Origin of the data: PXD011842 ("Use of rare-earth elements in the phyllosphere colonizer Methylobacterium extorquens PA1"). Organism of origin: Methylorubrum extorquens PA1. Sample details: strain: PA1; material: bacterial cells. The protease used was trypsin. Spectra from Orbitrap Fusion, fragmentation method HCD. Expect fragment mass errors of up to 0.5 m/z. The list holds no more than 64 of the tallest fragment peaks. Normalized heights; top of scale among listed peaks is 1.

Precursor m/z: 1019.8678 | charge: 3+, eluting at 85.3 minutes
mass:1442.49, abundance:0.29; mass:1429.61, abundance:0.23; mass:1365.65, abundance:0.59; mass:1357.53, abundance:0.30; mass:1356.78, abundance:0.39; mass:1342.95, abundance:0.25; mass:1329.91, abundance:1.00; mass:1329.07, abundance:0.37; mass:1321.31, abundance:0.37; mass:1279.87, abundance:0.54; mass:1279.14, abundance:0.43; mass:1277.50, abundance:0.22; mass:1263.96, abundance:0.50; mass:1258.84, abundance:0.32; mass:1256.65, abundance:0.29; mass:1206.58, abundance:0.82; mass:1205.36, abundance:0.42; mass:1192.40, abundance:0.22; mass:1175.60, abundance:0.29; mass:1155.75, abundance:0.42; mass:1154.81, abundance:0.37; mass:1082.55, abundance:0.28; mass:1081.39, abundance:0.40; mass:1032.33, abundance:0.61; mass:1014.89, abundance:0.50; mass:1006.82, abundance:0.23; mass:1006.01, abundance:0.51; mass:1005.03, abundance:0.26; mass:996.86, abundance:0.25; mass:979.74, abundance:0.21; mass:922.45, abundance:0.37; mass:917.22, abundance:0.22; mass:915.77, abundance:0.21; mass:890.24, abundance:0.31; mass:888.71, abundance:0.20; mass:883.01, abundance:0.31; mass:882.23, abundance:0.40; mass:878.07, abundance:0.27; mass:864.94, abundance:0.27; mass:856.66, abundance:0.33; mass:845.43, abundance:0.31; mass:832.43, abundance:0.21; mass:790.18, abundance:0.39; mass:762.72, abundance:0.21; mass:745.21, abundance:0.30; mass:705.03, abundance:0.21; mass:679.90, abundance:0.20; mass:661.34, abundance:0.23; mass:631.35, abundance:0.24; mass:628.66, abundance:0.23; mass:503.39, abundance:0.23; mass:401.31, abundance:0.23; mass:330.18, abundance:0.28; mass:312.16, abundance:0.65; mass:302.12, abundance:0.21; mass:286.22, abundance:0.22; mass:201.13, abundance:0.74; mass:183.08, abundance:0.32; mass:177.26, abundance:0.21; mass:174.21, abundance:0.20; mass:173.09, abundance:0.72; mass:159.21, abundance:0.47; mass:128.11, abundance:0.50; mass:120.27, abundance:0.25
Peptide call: VTEATFTFVAIDEVGRPRPIPVEGEVASA
Estimated confidence: very likely
Elemental formula: C137H217N35O44
Calculated monoisotopic mass: 3056.5819 Da
Matched intensity: 32%
Bond coverage: 11 of 28
Source protein: Acyl-CoA thioesterase (BK022_23080, A0A1S1NVY9)
Residues: 111-139
Order not fixed by the main ion series: V1-T2, V9-D12, E13-V14, G15-R16, P17-A27, S28-A29
What each peak is: immonium F (120.27), a2 (173.09), y2 (177.26), b2-H2O (183.08), b2 (201.13), a3 (302.12), b3-H2O (312.16), b3 (330.18), b4 (401.31), b6-H2O (631.35), y13++ (661.34), b14++ (762.72), y17++ (882.23), y21++ (1081.39), y22++ (1154.81), y23++ (1205.36), b12-H2O (1277.50), y24++ (1279.14), y25++ (1329.07), y27++ (1429.61)